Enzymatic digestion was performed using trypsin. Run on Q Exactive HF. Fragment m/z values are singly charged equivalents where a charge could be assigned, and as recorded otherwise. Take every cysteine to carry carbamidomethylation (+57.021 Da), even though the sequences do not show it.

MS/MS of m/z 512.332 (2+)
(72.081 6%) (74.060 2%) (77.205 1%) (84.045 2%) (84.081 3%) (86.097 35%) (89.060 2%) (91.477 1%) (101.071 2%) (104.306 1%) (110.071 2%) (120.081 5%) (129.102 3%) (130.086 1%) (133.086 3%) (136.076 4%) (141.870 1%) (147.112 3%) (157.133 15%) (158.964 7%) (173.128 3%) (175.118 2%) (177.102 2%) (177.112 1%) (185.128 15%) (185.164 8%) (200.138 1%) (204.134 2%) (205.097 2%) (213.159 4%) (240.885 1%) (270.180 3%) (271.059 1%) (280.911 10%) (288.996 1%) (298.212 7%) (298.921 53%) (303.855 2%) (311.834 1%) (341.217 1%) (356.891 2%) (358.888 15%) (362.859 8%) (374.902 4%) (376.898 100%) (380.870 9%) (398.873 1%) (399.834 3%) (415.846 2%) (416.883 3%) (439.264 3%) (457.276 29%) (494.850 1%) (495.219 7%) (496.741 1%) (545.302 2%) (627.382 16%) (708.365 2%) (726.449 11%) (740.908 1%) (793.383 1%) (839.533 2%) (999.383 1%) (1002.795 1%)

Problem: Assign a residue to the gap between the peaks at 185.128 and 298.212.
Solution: The difference is 113.084, which corresponds to leucine or isoleucine (L/I), residue mass 113.084.

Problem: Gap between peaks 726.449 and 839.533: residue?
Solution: Peak-to-peak difference 113.084; matches leucine or isoleucine (L/I), residue mass 113.084.

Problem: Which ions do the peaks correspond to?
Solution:
72.081  immonium V
84.081  immonium K-NH3
86.097  immonium L/I
129.102  y1-H2O
130.086  y1-NH3
147.112  y1
157.133  a2
185.128  b2
204.134  y2
270.180  internal-IVG
298.212  b3
457.276  y5
627.382  y7
726.449  y8
839.533  y9

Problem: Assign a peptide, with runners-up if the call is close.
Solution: AIIVGIPGVGK (prob. 99%)

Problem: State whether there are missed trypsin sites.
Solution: The peptide contains none.

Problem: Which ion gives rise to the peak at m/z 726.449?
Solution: The ion observed at m/z 726.449 is y8. It represents the last 8 residues (VGIPGVGK), charge 1+.

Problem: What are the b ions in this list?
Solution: b2 and b3.